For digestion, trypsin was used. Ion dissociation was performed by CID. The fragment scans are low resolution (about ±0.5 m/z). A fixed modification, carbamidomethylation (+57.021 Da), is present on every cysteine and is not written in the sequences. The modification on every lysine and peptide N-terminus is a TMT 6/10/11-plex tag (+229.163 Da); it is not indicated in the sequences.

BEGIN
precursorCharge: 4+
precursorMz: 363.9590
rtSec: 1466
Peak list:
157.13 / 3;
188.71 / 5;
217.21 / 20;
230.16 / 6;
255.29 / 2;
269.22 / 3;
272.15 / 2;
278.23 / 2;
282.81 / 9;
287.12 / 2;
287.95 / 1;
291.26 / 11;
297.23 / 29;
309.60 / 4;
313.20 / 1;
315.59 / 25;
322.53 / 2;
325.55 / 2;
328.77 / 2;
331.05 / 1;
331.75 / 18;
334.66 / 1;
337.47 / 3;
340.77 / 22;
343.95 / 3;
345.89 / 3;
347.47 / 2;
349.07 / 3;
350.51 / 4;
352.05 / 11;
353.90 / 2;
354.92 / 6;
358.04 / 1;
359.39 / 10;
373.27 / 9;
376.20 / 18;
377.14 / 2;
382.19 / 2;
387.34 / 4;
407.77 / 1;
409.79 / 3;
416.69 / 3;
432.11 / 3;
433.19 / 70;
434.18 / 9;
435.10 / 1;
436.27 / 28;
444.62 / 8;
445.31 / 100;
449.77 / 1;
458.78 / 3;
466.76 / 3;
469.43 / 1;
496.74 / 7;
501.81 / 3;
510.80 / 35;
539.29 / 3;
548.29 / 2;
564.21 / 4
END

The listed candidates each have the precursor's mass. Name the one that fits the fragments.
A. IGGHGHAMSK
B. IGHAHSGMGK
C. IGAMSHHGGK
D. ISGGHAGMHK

B fits best.

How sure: 99%
Ions assigned: 376.20 = y1 | 433.19 = y2 | 217.21 = y2^2 | 564.21 = y3 | 458.78 = y7^2 | 352.05 = y8^3 | 373.27 = b5^2 | 445.31 = b7^2 | 297.23 = b7^3 | 510.80 = b8^2 | 382.19 = b2-H2O | 436.27 = b7-H2O^2 | 282.81 = y3^2 or y6^3 | 377.14 = y1 13C | 434.18 = y2 13C